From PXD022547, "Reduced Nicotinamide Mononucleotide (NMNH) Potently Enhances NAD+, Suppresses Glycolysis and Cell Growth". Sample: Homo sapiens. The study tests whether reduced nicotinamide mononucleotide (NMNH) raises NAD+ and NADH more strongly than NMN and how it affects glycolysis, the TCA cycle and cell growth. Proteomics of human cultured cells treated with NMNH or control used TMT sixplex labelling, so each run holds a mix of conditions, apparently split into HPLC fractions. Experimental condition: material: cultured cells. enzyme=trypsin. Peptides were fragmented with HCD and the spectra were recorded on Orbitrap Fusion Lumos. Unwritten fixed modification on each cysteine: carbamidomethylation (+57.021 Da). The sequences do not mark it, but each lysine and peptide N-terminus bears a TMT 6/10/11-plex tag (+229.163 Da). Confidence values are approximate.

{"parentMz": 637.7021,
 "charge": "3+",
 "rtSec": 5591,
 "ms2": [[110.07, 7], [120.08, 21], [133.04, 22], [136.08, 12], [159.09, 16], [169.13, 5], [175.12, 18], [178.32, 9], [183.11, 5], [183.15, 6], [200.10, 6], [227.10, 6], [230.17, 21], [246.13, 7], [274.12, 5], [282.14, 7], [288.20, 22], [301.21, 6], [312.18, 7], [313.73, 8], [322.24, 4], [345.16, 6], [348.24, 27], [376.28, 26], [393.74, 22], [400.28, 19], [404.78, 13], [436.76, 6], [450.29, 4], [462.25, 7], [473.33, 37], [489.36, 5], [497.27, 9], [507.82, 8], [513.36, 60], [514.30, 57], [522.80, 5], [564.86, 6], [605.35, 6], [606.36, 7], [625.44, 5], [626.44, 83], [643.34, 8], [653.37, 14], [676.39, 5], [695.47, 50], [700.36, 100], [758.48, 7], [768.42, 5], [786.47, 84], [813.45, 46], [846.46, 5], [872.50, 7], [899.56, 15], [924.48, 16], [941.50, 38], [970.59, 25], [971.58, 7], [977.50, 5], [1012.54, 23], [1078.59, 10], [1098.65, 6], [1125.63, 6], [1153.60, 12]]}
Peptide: AVLICLAQLGEPELR
Estimated probability: 99%
Modifications: only the fixed ones
Cleavages seen: 13 of 14
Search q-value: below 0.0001
Protein: Telomere length regulation protein TEL2 homolog (TELO2, Q9Y4R8)
Location: 363-377
Taxon: Homo sapiens
Order taken from the database: P12-E13
Matched peaks: y1 at 175.12, y2 at 288.20, y4 at 514.30, y5 at 643.34, y6 at 700.36, y7 at 813.45, y8 at 941.50, y9 at 1012.54, y10 at 1125.63, b1 at 301.21, b2 at 400.28, b3 at 513.36, b4 at 626.44, b5 at 786.47, b6 at 899.56, b7 at 970.59, b8 at 1098.65, y4-NH3 at 497.27, y8-NH3 at 924.48, y8-H2O++ at 462.25, a5 at 758.48, internal AQ at 200.10, internal EP at 227.10, internal IC-CO at 246.13, internal IC at 274.12, internal CLA at 345.16, immonium C(cam) at 133.04, intact tag at 230.17